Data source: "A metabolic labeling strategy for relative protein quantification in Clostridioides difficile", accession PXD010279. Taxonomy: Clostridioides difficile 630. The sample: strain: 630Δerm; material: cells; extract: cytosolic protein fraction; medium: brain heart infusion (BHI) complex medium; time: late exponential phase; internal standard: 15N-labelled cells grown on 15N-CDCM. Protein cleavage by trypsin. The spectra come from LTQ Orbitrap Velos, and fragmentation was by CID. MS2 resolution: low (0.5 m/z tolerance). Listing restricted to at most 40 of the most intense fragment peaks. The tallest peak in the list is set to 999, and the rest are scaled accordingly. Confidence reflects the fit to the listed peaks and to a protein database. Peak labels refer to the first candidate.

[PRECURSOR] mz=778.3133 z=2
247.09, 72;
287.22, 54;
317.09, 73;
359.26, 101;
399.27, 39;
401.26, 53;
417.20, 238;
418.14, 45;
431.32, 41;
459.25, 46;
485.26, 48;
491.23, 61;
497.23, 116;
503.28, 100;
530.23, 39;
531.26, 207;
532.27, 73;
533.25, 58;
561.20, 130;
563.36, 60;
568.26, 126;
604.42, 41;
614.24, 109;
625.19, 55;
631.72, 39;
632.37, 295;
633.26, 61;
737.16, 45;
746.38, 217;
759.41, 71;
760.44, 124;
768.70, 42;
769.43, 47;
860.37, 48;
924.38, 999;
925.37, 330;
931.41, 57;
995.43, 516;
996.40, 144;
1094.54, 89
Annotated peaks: 625.19 y5, 924.38 y8, 995.43 y9, 1094.54 y10, 561.20 b6, 632.37 b7, 931.41 b10, 614.24 b7-H2O, 287.22 a4, 769.43 parent-H2O 2+, 633.26 b7 iso1, 925.37 y8 iso1, 996.40 y9 iso1
Leading candidate: AGADM[+15.9949]VAPSDMM[+15.9949]DGR (prob. 0.50) / AGADM[+15.9949]VAPSDM[+15.9949]MDGR (prob. 0.40)
Too few site-determining ions to place the modification firmly.
Protein: Delta-aminolevulinic acid dehydratase (hemB, Q180R7); Location: 155-169; Neutral mass: 1554.612 Da